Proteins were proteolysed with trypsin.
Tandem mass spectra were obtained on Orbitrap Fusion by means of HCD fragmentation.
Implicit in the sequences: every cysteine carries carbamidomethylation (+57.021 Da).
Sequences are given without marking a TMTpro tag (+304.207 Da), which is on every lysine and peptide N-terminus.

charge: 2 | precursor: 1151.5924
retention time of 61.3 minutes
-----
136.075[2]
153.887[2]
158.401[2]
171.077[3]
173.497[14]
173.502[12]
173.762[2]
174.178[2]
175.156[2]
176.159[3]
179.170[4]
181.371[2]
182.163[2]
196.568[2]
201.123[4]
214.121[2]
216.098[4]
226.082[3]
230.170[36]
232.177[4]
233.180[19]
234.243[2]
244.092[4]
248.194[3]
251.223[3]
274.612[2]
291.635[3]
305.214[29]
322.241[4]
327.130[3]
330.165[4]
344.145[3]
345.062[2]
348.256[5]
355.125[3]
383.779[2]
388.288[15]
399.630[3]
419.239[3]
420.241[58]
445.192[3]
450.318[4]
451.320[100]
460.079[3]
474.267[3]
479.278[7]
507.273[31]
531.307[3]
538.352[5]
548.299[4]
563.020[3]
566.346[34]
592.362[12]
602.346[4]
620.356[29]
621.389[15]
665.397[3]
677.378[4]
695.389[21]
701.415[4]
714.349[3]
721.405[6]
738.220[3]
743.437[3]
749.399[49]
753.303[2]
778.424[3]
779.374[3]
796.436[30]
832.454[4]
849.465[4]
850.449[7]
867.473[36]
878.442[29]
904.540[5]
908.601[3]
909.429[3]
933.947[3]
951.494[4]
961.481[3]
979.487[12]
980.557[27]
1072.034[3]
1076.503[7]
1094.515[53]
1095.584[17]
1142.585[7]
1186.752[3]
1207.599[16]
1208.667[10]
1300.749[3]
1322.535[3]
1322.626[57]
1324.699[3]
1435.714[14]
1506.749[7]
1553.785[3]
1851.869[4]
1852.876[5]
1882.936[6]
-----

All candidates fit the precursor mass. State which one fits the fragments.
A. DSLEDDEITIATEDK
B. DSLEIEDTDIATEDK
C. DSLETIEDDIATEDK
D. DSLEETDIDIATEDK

D = DSLEETDIDIATEDK. A count of matched b and y ions gives 16 for A, 19 for B, 20 for C and 23 for D.

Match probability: 0.99
Peak labels:
ion	m/z
SL internal	201.12
intact tag	305.21
SLE internal	330.17
DID internal	344.15
b1	420.24
TDID internal	445.19
y1	451.32
a2	479.28
b2	507.27
y7^2	548.30
y2	566.35
a3	592.36
b3-H2O	602.35
b3	620.36
y3-H2O	677.38
y3	695.39
a4	721.41
b4	749.40
y4-H2O	778.42
y4	796.44
y5-H2O	849.47
y5-NH3	850.45
y5	867.47
b5	878.44
a6	951.49
b6-H2O	961.48
b6	979.49
y6	980.56
b7-H2O	1076.50
b7	1094.52
y7	1095.58
precursor-H2O^2	1142.59
b8	1207.60
y8	1208.67
b9	1322.63
b10	1435.71
b11	1506.75
y11	1553.79
b14	1851.87
b14 iso1	1852.88
y14	1882.94